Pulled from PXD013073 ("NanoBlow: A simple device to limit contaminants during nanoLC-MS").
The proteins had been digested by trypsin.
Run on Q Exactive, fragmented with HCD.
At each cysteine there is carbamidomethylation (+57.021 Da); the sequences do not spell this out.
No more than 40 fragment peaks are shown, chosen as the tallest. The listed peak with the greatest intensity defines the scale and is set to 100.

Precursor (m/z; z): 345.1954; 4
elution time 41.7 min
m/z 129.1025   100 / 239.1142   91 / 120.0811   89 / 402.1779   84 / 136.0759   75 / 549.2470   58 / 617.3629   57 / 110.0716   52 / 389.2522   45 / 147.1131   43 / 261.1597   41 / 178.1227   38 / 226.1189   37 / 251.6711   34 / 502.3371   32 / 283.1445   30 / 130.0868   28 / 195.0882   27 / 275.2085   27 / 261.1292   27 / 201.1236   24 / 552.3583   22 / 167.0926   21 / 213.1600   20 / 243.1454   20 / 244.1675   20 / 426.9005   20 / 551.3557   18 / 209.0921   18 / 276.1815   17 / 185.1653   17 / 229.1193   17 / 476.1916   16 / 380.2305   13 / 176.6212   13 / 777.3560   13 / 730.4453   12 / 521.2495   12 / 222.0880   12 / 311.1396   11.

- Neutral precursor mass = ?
  It comes to 1376.752 Da, via (m/z − 1.00728) × 4.

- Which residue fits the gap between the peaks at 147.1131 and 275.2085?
  Peak-to-peak difference 128.0954; matches lysine (K), residue mass 128.0950.

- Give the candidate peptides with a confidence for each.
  {"VTHYFIDLNKK": "99%"}

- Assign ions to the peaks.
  {"y1-18": 129.1025, "imm F": 120.0811, "int. THY": 402.1779, "imm Y": 136.0759, "int. THYF": 549.2470, "y5": 617.3629, "imm H": 110.0716, "y3": 389.2522, "y1": 147.1131, "y4^2+": 251.6711, "y4": 502.3371, "y1-17": 130.0868, "y2": 275.2085, "b2": 201.1236, "y10^3+": 426.9005, "y6": 730.4453}

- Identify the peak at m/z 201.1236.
  Peak m/z 201.1236 -> b2: the first 2 residues (VT), charge 1+.